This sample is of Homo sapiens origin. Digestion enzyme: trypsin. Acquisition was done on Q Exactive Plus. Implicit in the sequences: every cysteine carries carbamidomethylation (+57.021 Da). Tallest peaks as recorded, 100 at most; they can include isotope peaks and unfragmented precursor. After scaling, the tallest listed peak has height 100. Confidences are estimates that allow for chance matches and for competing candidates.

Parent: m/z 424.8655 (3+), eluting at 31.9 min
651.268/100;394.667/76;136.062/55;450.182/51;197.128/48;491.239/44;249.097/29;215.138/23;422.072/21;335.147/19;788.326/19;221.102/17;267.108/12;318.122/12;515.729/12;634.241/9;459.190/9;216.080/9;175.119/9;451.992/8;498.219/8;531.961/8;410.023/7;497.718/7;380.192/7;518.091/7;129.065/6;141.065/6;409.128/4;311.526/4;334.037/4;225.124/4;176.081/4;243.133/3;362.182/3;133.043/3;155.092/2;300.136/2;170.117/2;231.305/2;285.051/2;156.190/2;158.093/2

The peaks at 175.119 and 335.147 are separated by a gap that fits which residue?
Between the peaks lies a gap of 160.028, matching cysteine (C) with carbamidomethylation, for which the residue mass is 160.031.

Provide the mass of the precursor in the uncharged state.
That works out to 1271.575 Da: (m/z − 1.00728) × 3.

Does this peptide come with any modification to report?
Negative.

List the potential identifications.
ELLEHCGVCR [very high]

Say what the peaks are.
133.043 = immonium C(cam) | 158.093 = y1-NH3 | 175.119 = y1 | 215.138 = a2 | 225.124 = b2-H2O | 243.133 = b2 | 249.097 = int EH-H2O | 267.108 = int EH | 318.122 = y2-NH3 | 335.147 = y2 | 362.182 = int LEH-H2O | 380.192 = int LEH | 394.667 = y6^2 | 450.182 = y7-H2O^2 | 459.190 = y7^2 | 491.239 = y4 | 515.729 = y8^2 | 634.241 = y5-NH3 | 651.268 = y5 | 788.326 = y6

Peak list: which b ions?
b2.

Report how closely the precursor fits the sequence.
Taking 424.8656 as the calculated m/z, the error equals -0.3 ppm.

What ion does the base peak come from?
The ion y5 gives the peak at m/z 651.268; it corresponds to the last 5 residues (CGVCR), charge 1+.